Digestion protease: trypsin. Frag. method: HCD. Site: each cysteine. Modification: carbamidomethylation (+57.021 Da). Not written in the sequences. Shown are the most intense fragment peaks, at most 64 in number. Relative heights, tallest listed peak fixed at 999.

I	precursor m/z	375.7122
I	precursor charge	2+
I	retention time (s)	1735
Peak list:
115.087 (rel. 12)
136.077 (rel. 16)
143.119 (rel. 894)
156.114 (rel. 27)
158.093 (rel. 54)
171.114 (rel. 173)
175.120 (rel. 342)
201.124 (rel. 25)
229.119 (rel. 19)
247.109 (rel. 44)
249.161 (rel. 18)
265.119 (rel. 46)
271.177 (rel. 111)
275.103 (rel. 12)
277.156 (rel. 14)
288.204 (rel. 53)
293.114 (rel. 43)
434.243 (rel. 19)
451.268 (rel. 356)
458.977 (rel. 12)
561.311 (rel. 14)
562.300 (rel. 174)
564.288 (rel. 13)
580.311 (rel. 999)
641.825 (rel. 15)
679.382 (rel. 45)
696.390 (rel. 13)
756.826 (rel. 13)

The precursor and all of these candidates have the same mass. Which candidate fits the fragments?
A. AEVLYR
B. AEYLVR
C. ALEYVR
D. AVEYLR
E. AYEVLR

Selected: D, AVEYLR.

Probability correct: 0.95
Ions assigned: 136.077: Imm-Y; 143.119: a2; 158.093: y1-NH3; 171.114: b2; 175.120: y1; 201.124: int(VE-CO); 229.119: int(VE); 249.161: int(YL-CO); 265.119: int(EY-CO); 271.177: y2-NH3; 275.103: int(EY-H2O); 277.156: int(YL); 288.204: y2; 293.114: int(EY); 434.243: y3-NH3; 451.268: y3; 562.300: y4-H2O; 580.311: y4; 679.382: y5